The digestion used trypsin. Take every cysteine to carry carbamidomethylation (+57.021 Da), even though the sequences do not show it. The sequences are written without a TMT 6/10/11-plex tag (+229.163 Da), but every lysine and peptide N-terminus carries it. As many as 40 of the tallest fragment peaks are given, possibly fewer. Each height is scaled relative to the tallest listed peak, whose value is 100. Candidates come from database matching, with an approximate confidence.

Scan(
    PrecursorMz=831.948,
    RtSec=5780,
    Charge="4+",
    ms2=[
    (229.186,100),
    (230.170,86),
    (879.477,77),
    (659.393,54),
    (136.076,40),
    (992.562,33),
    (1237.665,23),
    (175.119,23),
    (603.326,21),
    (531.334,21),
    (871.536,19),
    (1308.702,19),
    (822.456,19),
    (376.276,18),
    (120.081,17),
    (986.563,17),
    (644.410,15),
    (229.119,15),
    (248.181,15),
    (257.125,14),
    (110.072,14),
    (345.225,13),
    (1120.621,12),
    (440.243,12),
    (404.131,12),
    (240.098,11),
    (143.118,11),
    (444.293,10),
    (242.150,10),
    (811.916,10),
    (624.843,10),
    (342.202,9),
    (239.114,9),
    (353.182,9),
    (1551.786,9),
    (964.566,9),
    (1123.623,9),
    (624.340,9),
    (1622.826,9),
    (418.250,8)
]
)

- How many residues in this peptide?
  A total of 29 residues.

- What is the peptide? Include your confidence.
  TSLQYGIQQLVEIANEAGGHDNITVVAVR 99%

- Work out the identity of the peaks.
  m/z 175.12: y(1)
m/z 345.23: y(3)
m/z 444.29: y(4)
m/z 644.41: y(6)
m/z 871.54: y(8)
m/z 986.56: y(9)
m/z 1123.62: y(10)
m/z 1237.67: y(12)
m/z 1308.70: y(13)
m/z 1551.79: y(15)
m/z 1622.83: y(16)
m/z 811.92: y(16)^2
m/z 418.25: b(2)
m/z 531.33: b(3)
m/z 659.39: b(4)
m/z 822.46: b(5)
m/z 879.48: b(6)
m/z 992.56: b(7)
m/z 1120.62: b(8)
m/z 964.57: a(7)
m/z 229.12: int(VE)
m/z 242.15: int(LQ)
m/z 257.13: int(QQ)
m/z 342.20: int(LVE)
m/z 110.07: H immonium
m/z 136.08: Y immonium
m/z 230.17: intact tag

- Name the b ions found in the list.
  b2, b3, b4, b5, b6, b7 and b8.